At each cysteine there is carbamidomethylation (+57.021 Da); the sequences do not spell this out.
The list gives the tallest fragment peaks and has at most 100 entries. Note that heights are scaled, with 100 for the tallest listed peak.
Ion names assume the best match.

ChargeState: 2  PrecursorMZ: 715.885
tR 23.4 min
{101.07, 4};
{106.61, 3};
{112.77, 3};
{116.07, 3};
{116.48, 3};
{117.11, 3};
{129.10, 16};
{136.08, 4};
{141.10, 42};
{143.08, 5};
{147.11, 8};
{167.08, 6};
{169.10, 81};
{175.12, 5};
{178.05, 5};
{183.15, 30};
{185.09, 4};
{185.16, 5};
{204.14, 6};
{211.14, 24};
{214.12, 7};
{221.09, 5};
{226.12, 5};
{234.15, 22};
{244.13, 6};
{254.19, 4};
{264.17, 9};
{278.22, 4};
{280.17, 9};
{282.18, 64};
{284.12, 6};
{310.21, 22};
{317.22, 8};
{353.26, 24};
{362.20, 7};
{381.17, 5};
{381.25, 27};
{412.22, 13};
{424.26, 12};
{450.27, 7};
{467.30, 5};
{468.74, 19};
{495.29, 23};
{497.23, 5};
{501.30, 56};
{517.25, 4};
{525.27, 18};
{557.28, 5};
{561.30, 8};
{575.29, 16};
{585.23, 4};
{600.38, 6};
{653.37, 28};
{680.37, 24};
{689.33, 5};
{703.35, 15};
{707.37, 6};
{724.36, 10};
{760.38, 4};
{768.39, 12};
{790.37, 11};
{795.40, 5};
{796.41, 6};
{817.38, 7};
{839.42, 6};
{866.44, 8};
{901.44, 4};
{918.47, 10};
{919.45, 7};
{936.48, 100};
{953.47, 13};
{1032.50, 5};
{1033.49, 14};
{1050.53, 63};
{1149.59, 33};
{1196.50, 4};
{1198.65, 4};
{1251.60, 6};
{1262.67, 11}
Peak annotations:
| m/z | ion |
|---|---|
| 147.11 | y1 |
| 234.15 | y2 |
| 362.20 | y3 |
| 525.27 | y4 |
| 653.37 | y5 |
| 768.39 | y6 |
| 839.42 | y7 |
| 936.48 | y8 |
| 468.74 | y8(2+) |
| 1050.53 | y9 |
| 1149.59 | y10 |
| 1262.67 | y11 |
| 680.37 | y12(2+) |
| 169.10 | b2 |
| 282.18 | b3 |
| 381.25 | b4 |
| 495.29 | b5 |
| 129.10 | y1-H2O |
| 918.47 | y8-H2O |
| 919.45 | y8-NH3 |
| 1033.49 | y9-NH3 |
| 517.25 | y9-NH3(2+) |
| 264.17 | b3-H2O |
| 141.10 | a2 |
| 254.19 | a3 |
| 353.26 | a4 |
| 467.30 | a5 |
| 707.37 | p-NH3(2+) |
| 183.15 | internal PI-CO |
| 211.14 | internal PI |
| 214.12 | internal VN |
| 244.13 | internal DK |
| 284.12 | internal PAD |
| 310.21 | internal PIV |
| 412.22 | internal PADK |
| 424.26 | internal PIVN |
| 101.07 | imm Q |
| 136.08 | imm Y |
Candidates:
#1 APIVNPADKYQSK 99%
Modified residues: none
Chemical formula: C64H103N17O20
Explained intensity: 73%
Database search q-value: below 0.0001
From protein: NADH:ubiquinone oxidoreductase 30kDa subunit domain-containing protein (FUG_LOCUS306178, A0A2H3H451)
Position in protein: 63-75
Neutral mass: 1429.755 Da
Stretches of unproven order: none

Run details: The sample analysed here came from Fusarium graminearum. Experimental condition: extract: stress granule-enriched fraction. Proteins were digested with trypsin. Instrument for these spectra: Q Exactive.